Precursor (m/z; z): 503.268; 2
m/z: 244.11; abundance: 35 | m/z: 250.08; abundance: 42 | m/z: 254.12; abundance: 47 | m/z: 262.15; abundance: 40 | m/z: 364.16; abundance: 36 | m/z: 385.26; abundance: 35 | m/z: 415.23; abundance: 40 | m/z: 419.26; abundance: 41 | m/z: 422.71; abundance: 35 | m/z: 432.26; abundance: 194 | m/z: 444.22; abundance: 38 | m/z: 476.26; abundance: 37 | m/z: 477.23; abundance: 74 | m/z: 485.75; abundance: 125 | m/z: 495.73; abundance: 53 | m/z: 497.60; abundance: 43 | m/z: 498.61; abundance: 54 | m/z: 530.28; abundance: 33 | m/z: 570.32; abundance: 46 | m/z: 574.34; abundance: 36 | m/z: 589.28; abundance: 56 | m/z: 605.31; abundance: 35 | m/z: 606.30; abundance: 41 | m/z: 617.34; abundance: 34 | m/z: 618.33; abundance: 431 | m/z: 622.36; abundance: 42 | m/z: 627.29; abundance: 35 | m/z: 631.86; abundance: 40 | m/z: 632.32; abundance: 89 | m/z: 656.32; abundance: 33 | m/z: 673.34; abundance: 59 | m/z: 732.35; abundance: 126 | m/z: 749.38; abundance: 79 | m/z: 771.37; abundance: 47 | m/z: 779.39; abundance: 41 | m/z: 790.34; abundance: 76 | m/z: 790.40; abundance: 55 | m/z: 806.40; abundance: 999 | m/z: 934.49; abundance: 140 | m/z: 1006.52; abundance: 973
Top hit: AKGMWGLSR (0.99)
Modified residues: none | Elemental formula: C44H72N14O11S | Calculated monoisotopic mass: 1004.5226 Da | Intensity explained: 46% | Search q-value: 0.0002 | Taxon: Caulobacter vibrioides | Measured neutral mass: 1004.521 Da
Identified fragments: int. WG at 244.11 | y4-NH3 at 415.23 | y4 at 432.26 | int. WGLS at 444.22 | y5 at 618.33 | y6-NH3 at 732.35 | y6 at 749.38 | y7 at 806.40 | y8 at 934.49

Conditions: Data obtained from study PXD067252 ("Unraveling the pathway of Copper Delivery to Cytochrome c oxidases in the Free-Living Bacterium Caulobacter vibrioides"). This sample is of Caulobacter vibrioides NA1000 origin. Recorded for this sample: strain: NA1000; material: whole cells. The digest was prepared with trypsin. Run on timsTOF Pro.